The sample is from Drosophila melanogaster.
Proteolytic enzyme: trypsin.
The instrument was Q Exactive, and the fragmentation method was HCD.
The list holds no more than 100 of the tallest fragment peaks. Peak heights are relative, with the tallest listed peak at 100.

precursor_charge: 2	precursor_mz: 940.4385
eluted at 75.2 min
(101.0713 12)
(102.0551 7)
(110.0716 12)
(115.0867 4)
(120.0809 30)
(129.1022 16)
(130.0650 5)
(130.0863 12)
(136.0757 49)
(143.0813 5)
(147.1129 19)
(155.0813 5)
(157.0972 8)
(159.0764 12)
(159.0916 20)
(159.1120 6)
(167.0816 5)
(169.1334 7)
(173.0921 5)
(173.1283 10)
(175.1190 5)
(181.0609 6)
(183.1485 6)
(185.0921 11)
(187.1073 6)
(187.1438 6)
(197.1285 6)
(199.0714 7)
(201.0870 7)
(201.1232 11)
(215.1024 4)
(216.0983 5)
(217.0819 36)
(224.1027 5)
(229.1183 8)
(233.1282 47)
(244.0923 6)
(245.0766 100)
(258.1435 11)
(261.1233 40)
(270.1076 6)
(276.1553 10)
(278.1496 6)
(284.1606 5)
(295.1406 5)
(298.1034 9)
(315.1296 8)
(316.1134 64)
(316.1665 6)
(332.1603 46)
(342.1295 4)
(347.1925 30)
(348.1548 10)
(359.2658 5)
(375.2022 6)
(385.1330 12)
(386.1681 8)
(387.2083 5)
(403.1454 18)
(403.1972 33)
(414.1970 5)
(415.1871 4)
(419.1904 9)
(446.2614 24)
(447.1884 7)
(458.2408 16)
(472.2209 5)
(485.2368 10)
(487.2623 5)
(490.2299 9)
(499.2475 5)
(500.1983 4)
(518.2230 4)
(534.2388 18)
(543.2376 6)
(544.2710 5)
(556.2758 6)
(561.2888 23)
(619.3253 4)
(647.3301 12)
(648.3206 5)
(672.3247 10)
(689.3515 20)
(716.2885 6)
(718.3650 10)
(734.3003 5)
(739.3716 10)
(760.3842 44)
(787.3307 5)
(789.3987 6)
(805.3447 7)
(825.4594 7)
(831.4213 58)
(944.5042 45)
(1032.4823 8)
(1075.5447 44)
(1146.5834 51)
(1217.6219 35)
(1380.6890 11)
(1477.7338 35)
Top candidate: DEASPYAAMLAAQDVAEK (secure, 99%)
Chemical formula: C80H126N20O30S | Theoretical neutral mass: 1878.8669 Da | Matched intensity: 77% | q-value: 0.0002 | Organism: Drosophila melanogaster | Residues whose order the peaks leave open: D1-E2
Annotation: 101.0713 [immonium Q], 102.0551 [immonium E], 115.0867 [internal AA-28], 129.1022 [y1-18], 130.0863 [y1-17], 136.0757 [immonium Y], 143.0813 [internal AA], 147.1129 [y1], 157.0972 [internal SP-28], 159.0764 [internal AS], 167.0816 [internal SP-18], 173.0921 [internal EA-28], 185.0921 [internal SP], 187.1073 [internal DV-28], 201.0870 [internal EA], 215.1024 [internal DV], 216.0983 [internal QD-28], 217.0819 [a2], 233.1282 [internal PY-28], 244.0923 [internal QD], 245.0766 [b2], 258.1435 [y2-18], 261.1233 [internal PY], 276.1553 [y2], 298.1034 [b3-18], 315.1296 [internal AQD], 316.1134 [b3], 316.1665 [internal AML], 332.1603 [internal PYA], 347.1925 [y3], 348.1548 [internal SPY], 385.1330 [b4-18], 386.1681 [internal AAQD], 387.2083 [internal AAML], 403.1454 [b4], 403.1972 [internal PYAA], 414.1970 [internal AQDV], 419.1904 [internal ASPY], 446.2614 [y4], 500.1983 [b5], 534.2388 [internal PYAAM], 561.2888 [y5], 672.3247 [y6-17], 689.3515 [y6], 716.2885 [b7-18], 734.3003 [b7], 739.3716 [y14^2+], 760.3842 [y7], 787.3307 [b8-18], 831.4213 [y8], 944.5042 [y9], 1075.5447 [y10], 1146.5834 [y11], 1217.6219 [y12], 1380.6890 [y13], 1477.7338 [y14]